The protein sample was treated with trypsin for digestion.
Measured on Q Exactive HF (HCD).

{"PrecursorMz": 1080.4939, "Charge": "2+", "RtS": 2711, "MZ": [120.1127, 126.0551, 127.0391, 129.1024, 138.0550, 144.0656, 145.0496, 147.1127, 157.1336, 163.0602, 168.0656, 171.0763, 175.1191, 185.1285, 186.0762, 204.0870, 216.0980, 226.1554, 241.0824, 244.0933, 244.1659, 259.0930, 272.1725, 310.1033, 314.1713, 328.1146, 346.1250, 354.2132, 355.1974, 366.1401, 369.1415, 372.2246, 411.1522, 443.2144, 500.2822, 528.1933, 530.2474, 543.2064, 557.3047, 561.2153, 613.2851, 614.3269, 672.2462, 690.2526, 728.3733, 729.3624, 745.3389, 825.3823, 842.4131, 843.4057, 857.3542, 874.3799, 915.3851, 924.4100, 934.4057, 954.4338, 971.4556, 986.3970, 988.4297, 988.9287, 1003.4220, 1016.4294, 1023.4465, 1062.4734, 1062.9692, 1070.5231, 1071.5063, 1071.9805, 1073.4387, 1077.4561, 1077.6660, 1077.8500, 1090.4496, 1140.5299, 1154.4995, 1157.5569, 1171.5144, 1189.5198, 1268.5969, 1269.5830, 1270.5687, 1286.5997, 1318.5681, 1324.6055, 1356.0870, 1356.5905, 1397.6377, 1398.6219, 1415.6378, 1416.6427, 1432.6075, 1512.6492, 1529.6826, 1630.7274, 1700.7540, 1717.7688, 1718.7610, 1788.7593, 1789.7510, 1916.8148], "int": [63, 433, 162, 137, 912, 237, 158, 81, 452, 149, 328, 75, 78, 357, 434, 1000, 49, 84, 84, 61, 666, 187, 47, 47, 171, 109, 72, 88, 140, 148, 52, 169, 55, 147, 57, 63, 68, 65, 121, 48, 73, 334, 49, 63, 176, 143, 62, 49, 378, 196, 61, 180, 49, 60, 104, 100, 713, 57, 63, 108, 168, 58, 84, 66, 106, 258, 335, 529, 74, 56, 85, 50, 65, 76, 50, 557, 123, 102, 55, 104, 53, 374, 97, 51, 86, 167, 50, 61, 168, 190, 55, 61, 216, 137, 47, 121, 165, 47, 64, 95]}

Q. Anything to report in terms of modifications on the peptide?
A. No, none.

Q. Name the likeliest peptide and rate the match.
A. AIEESTNEESVENNGGQQPK (0.99)

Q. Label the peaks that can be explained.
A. 129.1024 y1-H2O | 147.1127 y1 | 157.1336 a2 | 185.1285 b2 | 216.0980 internal TN | 226.1554 y2-H2O | 241.0824 internal EE-H2O | 244.0933 internal NE | 244.1659 y2 | 259.0930 internal EE | 314.1713 b3 | 328.1146 internal EES-H2O | 346.1250 internal EES | 354.2132 y3-H2O | 355.1974 y3-NH3 | 372.2246 y3 | 443.2144 b4 | 500.2822 y4 | 530.2474 b5 | 557.3047 y5 | 613.2851 b6-H2O | 614.3269 y6 | 728.3733 y7 | 745.3389 b7 | 825.3823 y8-NH3 | 842.4131 y8 | 857.3542 b8-NH3 | 874.3799 b8 | 954.4338 y9-NH3 | 971.4556 y9 | 986.3970 b9-NH3 | 988.4297 y18²⁺ | 988.9287 y18²⁺ isotope | 1003.4220 b9 | 1070.5231 y10 | 1071.9805 precursor-NH3²⁺ | 1090.4496 b10 | 1140.5299 y11-NH3 | 1157.5569 y11 | 1171.5144 b11-H2O | 1189.5198 b11 | 1268.5969 y12-H2O | 1269.5830 y12-NH3 | 1286.5997 y12 | 1318.5681 b12 | 1397.6377 y13-H2O | 1398.6219 y13-NH3 | 1415.6378 y13 | 1416.6427 y13 isotope | 1432.6075 b13 | 1512.6492 y14-NH3 | 1529.6826 y14 | 1630.7274 y15 | 1717.7688 y16 | 1718.7610 y16 isotope | 1788.7593 b17 | 1789.7510 b17 isotope | 1916.8148 b18

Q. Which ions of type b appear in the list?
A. b2, b3, b4, b5, b7, b8, b9, b10, b11, b12, b13, b17 and b18.

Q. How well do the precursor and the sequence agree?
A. Against the calculated m/z of 1080.4880, the error is +5.5 ppm.